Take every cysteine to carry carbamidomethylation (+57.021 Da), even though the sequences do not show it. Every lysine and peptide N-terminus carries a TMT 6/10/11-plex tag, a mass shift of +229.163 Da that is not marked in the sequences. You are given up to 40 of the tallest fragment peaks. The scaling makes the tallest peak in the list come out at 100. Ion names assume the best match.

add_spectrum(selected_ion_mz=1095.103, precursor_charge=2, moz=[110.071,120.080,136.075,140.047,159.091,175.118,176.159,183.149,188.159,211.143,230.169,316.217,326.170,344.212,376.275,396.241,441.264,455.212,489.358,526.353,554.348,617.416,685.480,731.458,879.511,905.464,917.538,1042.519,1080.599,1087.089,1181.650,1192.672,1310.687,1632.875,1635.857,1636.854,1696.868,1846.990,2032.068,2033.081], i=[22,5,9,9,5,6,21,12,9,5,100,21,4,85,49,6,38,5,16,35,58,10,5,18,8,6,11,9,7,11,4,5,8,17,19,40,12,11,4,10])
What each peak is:
230.17  tag ion
344.21  b1
554.35  b3
376.28  y1
441.26  b2
526.35  a3
316.22  a1
1635.86  y11
731.46  y4
489.36  y2
183.15  int(PI-CO)
917.54  y5
617.42  y3
136.08  imm(Y)
879.51  b6
1310.69  y8
1080.60  y6
211.14  int(PI)
159.09  imm(W)
455.21  int(PIDE)
1181.65  y7
326.17  int(PID)
Best match: NPIPIDETYWNQLK (confidence 99%)
Mods: only the fixed ones
Protein: Endothelin-converting enzyme 1 (NEMVEDRAFT_v1g105766, A7S632)
Location: 43-56
Taxon: Nematostella vectensis

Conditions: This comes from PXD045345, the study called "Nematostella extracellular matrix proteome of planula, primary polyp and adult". The specimen is from Nematostella vectensis. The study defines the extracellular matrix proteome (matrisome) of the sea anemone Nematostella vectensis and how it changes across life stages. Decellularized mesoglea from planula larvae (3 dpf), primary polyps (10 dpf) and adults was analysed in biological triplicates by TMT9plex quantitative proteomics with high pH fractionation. Sample details: material: decellularized mesoglea (extracellular matrix). Digestion protease: trypsin. Mass spectrometer used: Q Exactive.